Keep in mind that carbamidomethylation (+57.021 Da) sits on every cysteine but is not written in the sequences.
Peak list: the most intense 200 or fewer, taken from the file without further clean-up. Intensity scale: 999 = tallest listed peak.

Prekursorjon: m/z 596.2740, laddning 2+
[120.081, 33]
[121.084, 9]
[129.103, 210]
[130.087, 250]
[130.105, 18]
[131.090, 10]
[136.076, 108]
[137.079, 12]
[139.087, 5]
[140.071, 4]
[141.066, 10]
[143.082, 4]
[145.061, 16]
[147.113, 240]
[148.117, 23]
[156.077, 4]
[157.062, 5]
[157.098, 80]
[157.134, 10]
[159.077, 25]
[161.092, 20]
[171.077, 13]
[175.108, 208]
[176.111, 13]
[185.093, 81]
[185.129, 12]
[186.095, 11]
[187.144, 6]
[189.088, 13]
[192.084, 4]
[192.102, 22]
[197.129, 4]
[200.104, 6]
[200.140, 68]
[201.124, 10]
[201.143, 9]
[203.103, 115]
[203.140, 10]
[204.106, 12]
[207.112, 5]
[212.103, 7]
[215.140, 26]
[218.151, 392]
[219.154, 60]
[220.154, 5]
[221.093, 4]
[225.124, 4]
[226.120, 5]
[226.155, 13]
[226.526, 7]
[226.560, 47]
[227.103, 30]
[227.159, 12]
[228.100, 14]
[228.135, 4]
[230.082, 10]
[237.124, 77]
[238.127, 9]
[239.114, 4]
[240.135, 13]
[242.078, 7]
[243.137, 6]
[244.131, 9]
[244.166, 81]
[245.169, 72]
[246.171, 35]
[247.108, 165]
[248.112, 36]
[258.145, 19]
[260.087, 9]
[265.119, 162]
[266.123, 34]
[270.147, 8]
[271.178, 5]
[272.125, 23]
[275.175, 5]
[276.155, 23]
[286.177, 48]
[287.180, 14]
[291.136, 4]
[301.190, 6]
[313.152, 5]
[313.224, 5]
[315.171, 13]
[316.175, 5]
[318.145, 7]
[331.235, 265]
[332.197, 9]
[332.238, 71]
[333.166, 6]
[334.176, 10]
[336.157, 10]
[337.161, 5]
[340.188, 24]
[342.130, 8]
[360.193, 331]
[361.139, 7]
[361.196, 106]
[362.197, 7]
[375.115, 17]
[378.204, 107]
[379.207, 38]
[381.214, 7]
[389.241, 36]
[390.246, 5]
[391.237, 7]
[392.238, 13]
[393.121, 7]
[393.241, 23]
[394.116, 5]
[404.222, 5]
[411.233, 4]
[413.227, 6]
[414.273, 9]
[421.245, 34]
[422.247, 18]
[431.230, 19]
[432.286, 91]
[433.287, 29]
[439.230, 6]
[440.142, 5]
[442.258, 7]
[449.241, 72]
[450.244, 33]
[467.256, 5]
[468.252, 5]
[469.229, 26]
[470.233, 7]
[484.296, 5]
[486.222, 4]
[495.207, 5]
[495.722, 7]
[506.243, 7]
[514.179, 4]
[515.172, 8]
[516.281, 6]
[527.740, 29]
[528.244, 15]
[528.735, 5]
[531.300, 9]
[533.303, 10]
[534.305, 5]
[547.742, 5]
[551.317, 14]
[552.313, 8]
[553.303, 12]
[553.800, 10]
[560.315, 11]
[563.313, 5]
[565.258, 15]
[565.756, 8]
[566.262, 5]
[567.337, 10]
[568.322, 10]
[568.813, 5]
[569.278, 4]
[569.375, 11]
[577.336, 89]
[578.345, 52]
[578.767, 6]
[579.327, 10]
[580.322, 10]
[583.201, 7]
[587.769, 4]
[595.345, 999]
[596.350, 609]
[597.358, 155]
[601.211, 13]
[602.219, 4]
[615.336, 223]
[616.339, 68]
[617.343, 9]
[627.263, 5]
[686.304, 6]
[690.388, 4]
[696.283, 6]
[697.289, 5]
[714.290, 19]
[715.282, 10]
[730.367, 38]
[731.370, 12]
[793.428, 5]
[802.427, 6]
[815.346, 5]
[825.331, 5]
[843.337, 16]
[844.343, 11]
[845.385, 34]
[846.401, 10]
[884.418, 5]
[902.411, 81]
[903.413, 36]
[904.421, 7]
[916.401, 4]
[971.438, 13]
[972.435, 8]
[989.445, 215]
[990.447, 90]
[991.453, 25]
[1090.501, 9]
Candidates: {"TTSGDDPELEK": "99%"}
Modified residues: none; Chemical formula: C48H78N12O23; Calculated monoisotopic mass: 1190.5303 Da; Mass error: +2.7 ppm; Protein match: Peptidase family protein (Ferpe_1344, H9UD28); Position in protein: 224-234; Species: Fervidobacterium pennivorans; Precursor neutral mass: 1190.533 Da; Peptide ends: one end was not made by the enzyme; Stretches of unproven order: P7-E8
Interpreted peaks: 129.10 [y(1)-18], 130.09 [y(1)-17], 130.11 [y(1)-18 isotope], 131.09 [y(1)-17 isotope], 147.11 [y(1)], 148.12 [y(1) isotope], 175.11 [a(2)], 176.11 [a(2) isotope], 185.09 [b(2)-18], 186.10 [b(2)-18 isotope], 203.10 [b(2)], 204.11 [b(2) isotope], 242.08 [internal-SGD-18], 258.15 [y(2)-18], 260.09 [internal-SGD], 272.13 [b(3)-18], 276.16 [y(2)], 340.19 [internal-PEL], 342.13 [internal-DPE], 361.14 [internal-TSGD], 375.12 [internal-SGDD], 389.24 [y(3)], 390.25 [y(3) isotope], 469.23 [internal-PELE], 470.23 [internal-PELE isotope], 486.22 [y(9)-18^2+], 615.34 [y(5)], 616.34 [y(5) isotope], 617.34 [y(5) 2nd isotope], 730.37 [y(6)], 731.37 [y(6) isotope], 845.39 [y(7)], 902.41 [y(8)], 903.41 [y(8) isotope], 904.42 [y(8) 2nd isotope], 971.44 [y(9)-18], 972.44 [y(9)-18 isotope], 989.45 [y(9)], 990.45 [y(9) isotope], 991.45 [y(9) 2nd isotope], 1090.50 [y(10)]

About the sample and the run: The sample was sourced from Fervidobacterium pennivorans DSM 9078. The sample: strain: DSM 9078; genome: CP003260. Cleavage enzyme: trypsin. Instrument for these spectra: Orbitrap Exploris 480.